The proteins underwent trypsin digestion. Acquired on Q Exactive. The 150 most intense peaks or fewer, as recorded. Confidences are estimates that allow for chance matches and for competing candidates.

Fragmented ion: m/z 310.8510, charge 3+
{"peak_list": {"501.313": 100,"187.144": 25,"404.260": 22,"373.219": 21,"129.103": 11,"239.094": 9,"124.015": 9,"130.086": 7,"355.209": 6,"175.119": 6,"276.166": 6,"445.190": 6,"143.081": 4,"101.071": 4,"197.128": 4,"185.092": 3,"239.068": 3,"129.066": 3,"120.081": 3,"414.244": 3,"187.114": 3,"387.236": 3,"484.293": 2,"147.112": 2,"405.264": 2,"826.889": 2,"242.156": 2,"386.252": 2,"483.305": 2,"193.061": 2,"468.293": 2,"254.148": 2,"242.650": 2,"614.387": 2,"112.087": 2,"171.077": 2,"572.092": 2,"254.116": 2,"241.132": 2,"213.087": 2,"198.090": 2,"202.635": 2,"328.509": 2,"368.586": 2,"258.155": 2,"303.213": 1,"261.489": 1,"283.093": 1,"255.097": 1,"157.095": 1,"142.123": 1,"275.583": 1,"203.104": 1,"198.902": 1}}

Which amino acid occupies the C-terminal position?
Lysine, written K.

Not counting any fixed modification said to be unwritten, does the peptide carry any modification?
None to report.

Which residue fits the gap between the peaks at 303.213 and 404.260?
That is a gap of 101.047, so it matches threonine (T) (residue mass 101.048).

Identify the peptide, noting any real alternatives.
NTTIPTRK - firm, 99%

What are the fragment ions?
y4+ = 501.313; y3+ = 404.260; y1-H2O+ = 129.103; y1-NH3+ = 130.086; int(PTR) = 355.209; int(TT-H2O) = 185.092; y3-NH3+ = 387.236; y1+ = 147.112; y3+ M+1 = 405.264; y4-H2O++ = 242.156; y3-H2O+ = 386.252; y4-H2O+ = 483.305; int(IPTR) = 468.293; y4-NH3++ = 242.650; imm R-NH3 = 112.087; b2-H2O+ = 198.090; y3++ = 202.635; int(TR) = 258.155; y2+ = 303.213; int(TT) = 203.104

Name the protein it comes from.
Chaperone protein DnaK (dnaK, A0A0B7GVT9, Treponema phagedenis), residues 409 to 416 (other genes whose proteins hold it: 2).

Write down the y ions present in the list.
y1, y2, y3 and y4.

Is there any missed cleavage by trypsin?
n = 1; after R7.